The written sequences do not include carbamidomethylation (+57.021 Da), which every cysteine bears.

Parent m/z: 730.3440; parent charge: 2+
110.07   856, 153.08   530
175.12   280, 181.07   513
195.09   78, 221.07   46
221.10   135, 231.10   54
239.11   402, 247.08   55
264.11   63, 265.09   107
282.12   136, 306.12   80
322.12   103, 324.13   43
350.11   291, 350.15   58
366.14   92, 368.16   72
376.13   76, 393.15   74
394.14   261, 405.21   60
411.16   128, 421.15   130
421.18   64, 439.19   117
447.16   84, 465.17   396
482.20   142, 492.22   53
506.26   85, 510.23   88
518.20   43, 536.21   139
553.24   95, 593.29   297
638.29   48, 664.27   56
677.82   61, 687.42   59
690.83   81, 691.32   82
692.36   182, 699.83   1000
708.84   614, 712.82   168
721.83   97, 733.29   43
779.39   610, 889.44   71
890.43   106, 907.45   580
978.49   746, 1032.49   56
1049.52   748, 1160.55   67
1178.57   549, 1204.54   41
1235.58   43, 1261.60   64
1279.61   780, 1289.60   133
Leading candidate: (+43.01)-HTEAAQSVSTTER
Confidence: highly likely
PTMs: carbamylation on the N-terminus; Chemical formula: C57H94N20O25; Share of listed intensity explained: 60%; Protein match: Dihydrolipoamide acetyltransferase component of pyruvate dehydrogenase complex (NITINOP_0947, A0A0S4KWC8); Precursor neutral mass: 1458.673 Da
Assignments:
- imm. H, 110.07
- a1, 153.08
- y1, 175.12
- b1, 181.07
- TE internal, 231.10
- b2-H2O, 264.11
- b2, 282.12
- b3-H2O, 393.15
- y3, 405.21
- b3, 411.16
- b4, 482.20
- y4, 506.26
- b5, 553.24
- y5, 593.29
- b6-NH3, 664.27
- y6, 692.36
- parent-NH3++, 721.83
- y7, 779.39
- y8-H2O, 889.44
- y8-NH3, 890.43
- y8, 907.45
- y9, 978.49
- y10-NH3, 1032.49
- y10, 1049.52
- y11-H2O, 1160.55
- y11, 1178.57
- y12-H2O, 1261.60
- y12, 1279.61

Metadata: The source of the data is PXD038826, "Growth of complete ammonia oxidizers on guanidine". The sample material stems from Candidatus Nitrospira inopinata. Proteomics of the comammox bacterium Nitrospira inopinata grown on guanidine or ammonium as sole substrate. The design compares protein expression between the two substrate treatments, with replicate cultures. Digest: trypsin. Which instrument and fragmentation? Q Exactive HF and HCD.